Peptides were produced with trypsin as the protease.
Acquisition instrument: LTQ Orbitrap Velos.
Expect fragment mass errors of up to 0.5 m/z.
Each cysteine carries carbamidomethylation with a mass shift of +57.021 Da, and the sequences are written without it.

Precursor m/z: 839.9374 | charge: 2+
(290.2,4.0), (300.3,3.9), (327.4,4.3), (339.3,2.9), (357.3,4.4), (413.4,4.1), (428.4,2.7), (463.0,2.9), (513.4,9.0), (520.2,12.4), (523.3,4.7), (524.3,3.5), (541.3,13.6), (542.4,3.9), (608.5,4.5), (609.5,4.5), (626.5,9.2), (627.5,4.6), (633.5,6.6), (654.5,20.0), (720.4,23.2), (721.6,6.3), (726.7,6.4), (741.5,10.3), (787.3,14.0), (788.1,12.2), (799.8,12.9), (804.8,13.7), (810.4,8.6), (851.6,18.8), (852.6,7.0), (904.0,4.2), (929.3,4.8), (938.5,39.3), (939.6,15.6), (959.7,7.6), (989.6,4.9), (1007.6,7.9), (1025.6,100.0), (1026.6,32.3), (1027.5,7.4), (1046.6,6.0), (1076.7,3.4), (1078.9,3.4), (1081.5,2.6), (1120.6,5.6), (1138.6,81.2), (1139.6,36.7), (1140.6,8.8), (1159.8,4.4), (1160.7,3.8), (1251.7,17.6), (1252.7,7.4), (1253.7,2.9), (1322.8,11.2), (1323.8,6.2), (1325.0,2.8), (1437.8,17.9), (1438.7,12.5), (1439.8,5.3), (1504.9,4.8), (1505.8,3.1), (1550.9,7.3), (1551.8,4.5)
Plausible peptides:
  KIDAILSSMSITEDR 0.99
Mods: none
Calculated mass: 1677.8607 Da
Matched intensity: 80%
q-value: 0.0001
Residues the ladder does not order: T12-E13
Peaks accounted for: y2+ at 290.2, b3-H2O+ at 339.3, b3+ at 357.3, b4+ at 428.4, a5+ or y9++ at 513.4, y4+ at 520.2, b5-H2O+ at 523.3, b5+ at 541.3, b5+ 13C at 542.4, a6+ or y11++ at 626.5, y5+ at 633.5, b6+ at 654.5, y6+ at 720.4, y6+ 13C at 721.6, b7+ at 741.5, y7+ at 851.6, y7+ 13C at 852.6, y8+ at 938.5, y8+ 13C at 939.6, b9+ at 959.7, y9-H2O+ at 1007.6, y9+ at 1025.6, y9+ 13C at 1026.6, b10+ at 1046.6, y10-H2O+ at 1120.6, y10+ at 1138.6, y10+ 13C at 1139.6, b11+ at 1159.8, b11+ 13C at 1160.7, y11+ at 1251.7, y11+ 13C at 1252.7, y12+ at 1322.8, y12+ 13C at 1323.8, y13+ at 1437.8, y13+ 13C at 1438.7, b14+ at 1504.9, b14+ 13C at 1505.8, y14+ at 1550.9, y14+ 13C at 1551.8